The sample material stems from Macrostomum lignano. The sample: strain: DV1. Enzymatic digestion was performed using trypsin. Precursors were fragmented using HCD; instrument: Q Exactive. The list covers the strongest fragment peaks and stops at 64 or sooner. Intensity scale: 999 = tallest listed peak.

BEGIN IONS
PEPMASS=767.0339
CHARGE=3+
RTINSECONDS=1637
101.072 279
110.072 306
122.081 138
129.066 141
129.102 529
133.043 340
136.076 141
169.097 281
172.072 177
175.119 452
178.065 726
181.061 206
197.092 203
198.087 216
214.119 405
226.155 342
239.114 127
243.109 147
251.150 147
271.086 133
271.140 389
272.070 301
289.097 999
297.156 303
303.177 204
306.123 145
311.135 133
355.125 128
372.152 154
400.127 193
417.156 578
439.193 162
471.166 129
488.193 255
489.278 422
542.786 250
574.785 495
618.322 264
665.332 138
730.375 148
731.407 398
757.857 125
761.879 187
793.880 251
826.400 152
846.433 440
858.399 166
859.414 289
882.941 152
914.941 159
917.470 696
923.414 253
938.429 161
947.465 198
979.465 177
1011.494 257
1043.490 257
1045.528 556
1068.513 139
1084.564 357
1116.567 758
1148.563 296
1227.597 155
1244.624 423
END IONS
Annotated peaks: y1 +R 175.12 | y5 665.33 | y7 +EE 923.41 | y9 +PK 1148.56 | y9(2+) 574.79 | y13(2+) 793.88 | y14(2+) +E 858.40 | y15(2+) +I 914.94 | y16(2+) +E 979.47 | y18(2+) +GA 1043.49 | b2 +VN 214.12 | b3 +G 271.14 | y6-CH4SO 730.38 | y9-CH4SO 1084.56 | y9-CH4SO(2+) 542.79 | y13-CH4SO(2+) 761.88 | y14-CH4SO(2+) 826.40 | y15-CH4SO(2+) 882.94 | y16-CH4SO(2+) 947.47 | y18-CH4SO(2+) 1011.49 | b2-NH3 197.09 | b16-H2O(2+) 859.41 | internal NGA 243.11 | internal NGAE 372.15 | internal EHTA 439.19 | immonium H 110.07
Candidates:
#1 VNGAEIEHTAEPKEETEIM[Oxidation]R: 0.99
Formula: C95H155N27O37S | Theoretical neutral mass: 2298.0798 Da | Precursor error: +0.0 ppm | Bond coverage: 10 of 19 | Observed mass: 2298.080 Da | Order taken from the database: V1-N2, H8-E11, P12-K13, T16-M19